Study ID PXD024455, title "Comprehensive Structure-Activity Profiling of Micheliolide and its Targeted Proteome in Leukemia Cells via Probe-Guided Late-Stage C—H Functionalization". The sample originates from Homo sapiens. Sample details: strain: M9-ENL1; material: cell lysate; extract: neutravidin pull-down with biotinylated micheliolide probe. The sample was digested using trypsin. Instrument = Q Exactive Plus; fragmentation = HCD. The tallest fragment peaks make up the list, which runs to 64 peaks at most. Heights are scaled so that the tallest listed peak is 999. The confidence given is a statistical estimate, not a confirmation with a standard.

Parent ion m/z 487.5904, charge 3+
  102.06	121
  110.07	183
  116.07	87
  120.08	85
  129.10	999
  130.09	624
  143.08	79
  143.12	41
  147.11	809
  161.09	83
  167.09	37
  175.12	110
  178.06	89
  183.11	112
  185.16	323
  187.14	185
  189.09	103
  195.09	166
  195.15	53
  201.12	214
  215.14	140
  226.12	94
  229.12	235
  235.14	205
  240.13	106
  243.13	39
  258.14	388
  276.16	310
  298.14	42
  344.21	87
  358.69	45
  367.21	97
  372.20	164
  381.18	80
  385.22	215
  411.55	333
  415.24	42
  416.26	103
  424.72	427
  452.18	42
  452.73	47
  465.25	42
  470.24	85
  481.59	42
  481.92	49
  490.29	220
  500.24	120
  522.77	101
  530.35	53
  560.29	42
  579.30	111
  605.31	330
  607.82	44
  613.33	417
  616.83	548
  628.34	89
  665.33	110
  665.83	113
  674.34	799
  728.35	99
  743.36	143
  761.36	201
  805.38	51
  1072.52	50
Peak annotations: {"147.11": "y(1) +K", "276.16": "y(2) +E", "490.29": "y(4) +TI", "605.31": "y(5) +D", "367.21": "y(6) 2+ +K", "424.72": "y(7) 2+ +D", "560.29": "y(9) 2+ +RD", "616.83": "y(10) 2+ +L", "411.55": "y(10) 3+", "674.34": "y(11) 2+ +D", "229.12": "b(2) +LD", "613.33": "b(5) +LRD", "728.35": "b(6) +D", "1072.52": "b(9) +KDT", "129.10": "y(1)-H2O", "130.09": "y(1)-NH3", "258.14": "y(2)-H2O", "358.69": "y(6)-NH3 2+", "607.82": "y(10)-H2O 2+", "665.33": "y(11)-H2O 2+", "665.83": "y(11)-NH3 2+", "201.12": "a(2)", "481.59": "prec-H2O 3+", "481.92": "prec-NH3 3+", "187.14": "internal TI-CO", "215.14": "internal TI", "243.13": "internal IE", "385.22": "internal DLR", "500.24": "internal DLRD", "102.06": "immonium E"}
Peptide matches:
1. LDLRDDKDTIEK - 99%
Modifications: none
Elemental formula: C61H105N17O24
Calculated mass: 1459.7518 Da
Intensity explained: 70%
Bonds covered: 10 of 11
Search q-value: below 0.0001
Measured neutral mass: 1459.749 Da